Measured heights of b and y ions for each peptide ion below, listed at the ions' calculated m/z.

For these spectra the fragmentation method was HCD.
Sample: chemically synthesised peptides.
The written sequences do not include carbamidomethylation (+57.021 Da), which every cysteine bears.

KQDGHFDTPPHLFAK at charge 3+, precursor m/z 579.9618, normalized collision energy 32
147.113 (46) y1
183.113 (3) y3(2+)
218.150 (28) y2
283.638 (12) b5(2+)
308.184 (8) y5(2+)
356.711 (10) y6(2+)
357.172 (12) b6(2+)
365.218 (28) y3
372.188 (6) b3
405.237 (59) y7(2+)
414.685 (61) b7(2+)
455.761 (12) y8(2+)
465.209 (20) b8(2+)
478.302 (10) y4
513.736 (14) b9(2+)
562.262 (18) b10(2+)
566.268 (54) b5
615.361 (26) y5
630.791 (31) b11(2+)
655.338 (8) y11(2+)
683.849 (8) y12(2+)
687.333 (12) b12(2+)
712.414 (65) y6
741.362 (15) y13(2+)
760.868 (12) b13(2+)
796.386 (30) b14(2+)
805.392 (11) y14(2+)
809.467 (100) y7
828.363 (15) b7
910.515 (28) y8
929.411 (19) b8
1025.542 (20) y9
1172.610 (9) y10

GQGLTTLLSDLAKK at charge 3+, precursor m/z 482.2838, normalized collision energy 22
186.087 (18) b2
243.109 (2) b3
387.740 (1) y7(2+)
494.806 (2) y9(2+)
545.329 (12) y10(2+)
601.871 (5) y11(2+)
630.382 (100) y12(2+)
661.388 (4) y6
774.472 (3) y7

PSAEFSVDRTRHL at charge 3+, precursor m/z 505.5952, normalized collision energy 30
132.102 (5) y1
185.092 (7) b2
256.129 (2) b3
269.161 (2) y2
341.709 (7) y5(2+)
385.172 (1) b4
492.273 (3) y8(2+)
565.807 (9) y9(2+)
630.328 (10) y10(2+)
665.847 (41) y11(2+)
682.411 (1) y5
709.363 (100) y12(2+)

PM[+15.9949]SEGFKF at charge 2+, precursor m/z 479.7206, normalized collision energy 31
166.086 (75) y1
245.095 (100) b2
294.181 (61) y2
332.127 (27) b3
397.181 (13) b7(2+)
461.170 (24) b4
498.271 (14) y4
518.192 (27) b5
627.314 (12) y5
665.260 (28) b6
714.346 (44) y6
861.381 (33) y7

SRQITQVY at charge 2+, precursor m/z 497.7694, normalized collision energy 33
182.081 (57) y1
244.140 (3) b2
281.150 (11) y2
293.669 (6) b5(2+)
357.698 (6) b6(2+)
372.199 (8) b3
407.233 (2) b7(2+)
485.283 (19) b4
586.331 (18) b5
714.389 (100) b6
813.458 (26) b7

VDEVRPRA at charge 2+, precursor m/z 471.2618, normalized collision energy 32
215.103 (17) b2
299.693 (65) y5(2+)
343.209 (19) y3
344.145 (8) b3
364.214 (100) y6(2+)
421.728 (13) y7(2+)
426.738 (7) b7(2+)
599.315 (5) b5

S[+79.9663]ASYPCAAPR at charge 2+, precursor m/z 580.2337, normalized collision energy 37
175.119 (5) y1
239.043 (6) b2
272.172 (6) y2
326.075 (4) b3
336.168 (16) y6(2+)
343.209 (4) y3
414.246 (9) y4
417.700 (1) y7(2+)
574.277 (13) y5
671.329 (100) y6
834.393 (13) y7
921.425 (6) y8

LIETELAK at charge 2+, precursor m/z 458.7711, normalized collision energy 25
147.113 (2) y1
218.150 (4) y2
227.175 (28) b2
331.234 (3) y3
356.218 (2) b3
402.229 (4) y7(2+)
460.277 (2) y4
561.324 (13) y5
690.367 (100) y6
803.451 (16) y7

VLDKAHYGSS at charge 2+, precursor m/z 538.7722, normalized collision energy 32
193.082 (11) y2
213.160 (21) b2
413.167 (15) y4
432.696 (21) y8(2+)
486.251 (17) b9(2+)
489.238 (50) y9(2+)
550.226 (12) y5
621.263 (13) y6
664.378 (18) b6
749.358 (26) y7
864.385 (100) y8
977.469 (30) y9

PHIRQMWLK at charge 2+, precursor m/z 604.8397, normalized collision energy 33
147.113 (100) y1
235.119 (31) b2
260.197 (47) y2
382.205 (13) b6(2+)
475.245 (30) b7(2+)
531.787 (20) b8(2+)
556.313 (24) y8(2+)
632.363 (9) b5
763.403 (22) b6
861.476 (10) y6
949.482 (34) b7
974.560 (12) y7
1062.567 (19) b8

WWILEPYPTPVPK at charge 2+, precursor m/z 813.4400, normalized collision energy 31
147.113 (3) y1
244.166 (26) y2
319.697 (1) y6(2+)
373.166 (81) b2
440.287 (19) y4
449.755 (3) y8(2+)
486.250 (25) b3
541.334 (2) y5
599.334 (6) b4
638.387 (31) y6
728.377 (4) b5
801.451 (6) y7
898.503 (100) y8
1027.546 (25) y9
1140.630 (44) y10
1253.714 (45) y11
1382.714 (1) b11
1439.793 (3) y12